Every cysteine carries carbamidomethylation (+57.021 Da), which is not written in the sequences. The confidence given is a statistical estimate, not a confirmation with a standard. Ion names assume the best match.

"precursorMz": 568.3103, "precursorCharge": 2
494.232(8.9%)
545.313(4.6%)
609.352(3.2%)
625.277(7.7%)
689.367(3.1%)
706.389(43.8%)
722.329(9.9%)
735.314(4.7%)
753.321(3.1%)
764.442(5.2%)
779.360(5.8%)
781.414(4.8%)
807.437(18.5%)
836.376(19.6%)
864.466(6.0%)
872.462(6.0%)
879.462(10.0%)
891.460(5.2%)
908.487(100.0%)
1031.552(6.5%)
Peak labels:
y6	706.389
y7	807.437
y8	908.487
y6-NH3	689.367
y8-NH3	891.460
Rank 1: NITTPSIFSR
Reliability: good, 90%
Chemical formula: C50H82N14O16
Precursor error: +2.4 ppm
Matched intensity: 62%
Neutral mass: 1134.606 Da
Order taken from the database: N1-I2, P5-R10

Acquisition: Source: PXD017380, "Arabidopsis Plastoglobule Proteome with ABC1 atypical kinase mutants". Material from Arabidopsis thaliana was analysed. Conditions of this sample: strain: Col-0; time: 2.5 weeks growth; medium: soil, 16 hour photoperiod. The proteins underwent trypsin digestion. Measurements were performed with Q Exactive as the instrument.